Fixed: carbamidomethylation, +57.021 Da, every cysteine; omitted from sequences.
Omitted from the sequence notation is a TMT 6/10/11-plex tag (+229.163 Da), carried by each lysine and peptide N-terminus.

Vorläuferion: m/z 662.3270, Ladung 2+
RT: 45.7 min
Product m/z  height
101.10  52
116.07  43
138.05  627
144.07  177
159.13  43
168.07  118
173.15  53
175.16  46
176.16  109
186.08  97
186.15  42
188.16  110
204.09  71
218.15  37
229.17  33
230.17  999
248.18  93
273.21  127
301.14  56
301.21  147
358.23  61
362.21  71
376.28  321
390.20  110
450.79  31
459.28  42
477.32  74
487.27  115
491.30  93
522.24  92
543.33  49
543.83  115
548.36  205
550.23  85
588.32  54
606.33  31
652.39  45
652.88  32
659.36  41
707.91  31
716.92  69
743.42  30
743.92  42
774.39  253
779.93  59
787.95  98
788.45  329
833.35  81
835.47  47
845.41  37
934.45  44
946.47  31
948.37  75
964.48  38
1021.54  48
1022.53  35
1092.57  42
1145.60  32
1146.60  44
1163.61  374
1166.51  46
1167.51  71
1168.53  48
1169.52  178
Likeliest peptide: CCPADDK - 95%
Monoisotopic mass: 1322.6365 Da
Matched intensity: 30%
Backbone bonds with an ion: 5 of 6
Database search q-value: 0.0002
Species: Equus caballus
Observed mass: 1322.639 Da
Residues whose order the peaks leave open: P3-A4
Peaks accounted for: 230.17 [tag ion]; 362.21 [a1+]; 376.28 [y1+]; 390.20 [b1+]; 491.30 [y2+]; 522.24 [a2+]; 550.23 [b2+]; 588.32 [y3-H2O+]; 606.33 [y3+]; 659.36 [y4-H2O+]; 833.35 [b5+]; 934.45 [y6+]; 948.37 [b6+]

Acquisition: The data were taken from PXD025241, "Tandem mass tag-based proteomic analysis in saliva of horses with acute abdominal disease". Sampled organism(s): Equus caballus. The sample: material: saliva; mixed conditions: acute abdominal disease and healthy horses with pooled internal standard. Digested with trypsin. Note that the instrument was Q Exactive Plus.